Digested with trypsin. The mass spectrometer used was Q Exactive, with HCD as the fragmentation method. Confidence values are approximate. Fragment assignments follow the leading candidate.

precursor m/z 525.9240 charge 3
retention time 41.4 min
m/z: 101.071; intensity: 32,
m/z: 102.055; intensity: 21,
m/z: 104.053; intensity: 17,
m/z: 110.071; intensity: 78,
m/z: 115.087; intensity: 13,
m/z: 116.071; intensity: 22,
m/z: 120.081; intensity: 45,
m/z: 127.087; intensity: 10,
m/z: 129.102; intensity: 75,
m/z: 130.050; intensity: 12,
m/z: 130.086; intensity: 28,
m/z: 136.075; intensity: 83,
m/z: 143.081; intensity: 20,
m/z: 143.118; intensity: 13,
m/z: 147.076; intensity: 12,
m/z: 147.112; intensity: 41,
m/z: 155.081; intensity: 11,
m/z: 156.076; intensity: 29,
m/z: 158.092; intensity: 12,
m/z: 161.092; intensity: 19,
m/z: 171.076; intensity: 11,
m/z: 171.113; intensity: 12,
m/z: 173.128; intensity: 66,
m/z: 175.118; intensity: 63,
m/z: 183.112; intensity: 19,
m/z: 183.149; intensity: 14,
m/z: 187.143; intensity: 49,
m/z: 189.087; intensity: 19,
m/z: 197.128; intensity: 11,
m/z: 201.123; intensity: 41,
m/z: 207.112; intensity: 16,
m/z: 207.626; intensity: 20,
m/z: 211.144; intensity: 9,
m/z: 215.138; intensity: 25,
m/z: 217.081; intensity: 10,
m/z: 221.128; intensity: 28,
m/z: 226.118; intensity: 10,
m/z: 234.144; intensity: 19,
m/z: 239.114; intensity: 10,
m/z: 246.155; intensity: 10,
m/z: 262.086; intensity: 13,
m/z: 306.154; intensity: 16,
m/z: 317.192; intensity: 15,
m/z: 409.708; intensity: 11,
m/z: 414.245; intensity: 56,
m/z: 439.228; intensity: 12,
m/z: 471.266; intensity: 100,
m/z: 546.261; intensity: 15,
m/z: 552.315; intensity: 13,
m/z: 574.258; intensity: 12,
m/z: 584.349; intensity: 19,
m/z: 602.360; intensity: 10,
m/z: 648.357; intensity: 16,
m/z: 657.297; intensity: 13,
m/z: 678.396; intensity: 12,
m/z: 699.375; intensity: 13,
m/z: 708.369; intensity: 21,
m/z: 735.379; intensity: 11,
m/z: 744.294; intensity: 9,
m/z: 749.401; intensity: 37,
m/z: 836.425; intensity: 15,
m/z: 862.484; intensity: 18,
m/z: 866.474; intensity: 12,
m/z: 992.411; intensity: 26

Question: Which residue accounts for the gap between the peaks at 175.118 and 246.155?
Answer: Measured gap 71.037 versus residue mass 71.037: a match to alanine (A).

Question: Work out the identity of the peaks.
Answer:
  175.118 y(1)
  246.155 y(2)
  317.192 y(3)
  414.245 y(4)
  207.626 y(4)++
  471.266 y(5)
  584.349 y(6)
  699.375 y(7)
  574.258 b(5)
  992.411 b(9)
  158.092 y(1)-NH3
  657.297 b(6)-H2O
  221.128 a(2)
  546.261 a(5)
  226.118 internal GPA
  104.053 imm. M
  110.071 imm. H
  120.081 imm. F

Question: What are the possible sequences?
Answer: TFTHSTMADIGPAAR
Probability: 99%

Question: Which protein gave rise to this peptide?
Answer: Probable aminoacyl tRNA synthase complex-interacting multifunctional protein 2 (AIMP2, Q9VUR3), residues 169 to 183; number of other genes with the same peptide: 2.

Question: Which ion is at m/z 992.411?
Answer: m/z 992.411 is assigned as b(9), that is, the first 9 residues (TFTHSTMAD), charge 1+.

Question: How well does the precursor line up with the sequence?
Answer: The theoretical m/z is 525.9243, which gives an error of -0.6 ppm.

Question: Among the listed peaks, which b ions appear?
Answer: b5 and b9.